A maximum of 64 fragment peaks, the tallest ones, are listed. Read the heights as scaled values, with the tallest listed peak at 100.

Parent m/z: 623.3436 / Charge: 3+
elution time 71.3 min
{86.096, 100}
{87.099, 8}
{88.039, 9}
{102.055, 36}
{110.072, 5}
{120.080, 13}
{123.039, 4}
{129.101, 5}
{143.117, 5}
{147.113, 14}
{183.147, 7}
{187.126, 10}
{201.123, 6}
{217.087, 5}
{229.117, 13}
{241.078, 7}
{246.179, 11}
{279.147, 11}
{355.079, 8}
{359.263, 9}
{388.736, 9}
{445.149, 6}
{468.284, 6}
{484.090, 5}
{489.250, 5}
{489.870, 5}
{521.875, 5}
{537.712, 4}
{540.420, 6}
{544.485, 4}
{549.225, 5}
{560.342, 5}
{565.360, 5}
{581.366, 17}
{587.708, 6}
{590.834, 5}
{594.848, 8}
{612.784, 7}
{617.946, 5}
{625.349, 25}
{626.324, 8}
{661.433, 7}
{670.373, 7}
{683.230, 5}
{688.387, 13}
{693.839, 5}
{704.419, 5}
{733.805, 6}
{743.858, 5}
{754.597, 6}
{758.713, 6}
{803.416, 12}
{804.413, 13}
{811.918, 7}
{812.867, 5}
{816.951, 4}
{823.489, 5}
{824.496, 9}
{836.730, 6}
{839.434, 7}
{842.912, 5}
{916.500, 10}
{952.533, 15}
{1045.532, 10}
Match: LPVVATLEELDEEALVK
Est. probability: 99%
Modifications: none | Bond coverage: 8 of 16 | From protein: ATP-dependent Clp protease ATP-binding subunit ClpX (clpX, G4T2I5) | Location: 307-323 | Residues the ladder does not order: L1-T6, L7-E8, E12-A14
Annotated peaks:
86.096 imm(L/I)
87.099 imm(L/I) 13C
88.039 imm(D)
102.055 imm(E)
129.101 y1-H2O
147.113 y1
183.147 a2
246.179 y2
359.263 y3
468.284 int PVVAT
581.366 b6
670.373 y6-H2O
688.387 y6
803.416 y7
823.489 b8
916.500 y8
952.533 b9
1045.532 y9

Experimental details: The sample was obtained from Methylotuvimicrobium alcaliphilum 20Z. Proteins were digested with trypsin. For these measurements the instrument was 6550 iFunnel Q-TOF LC/MS.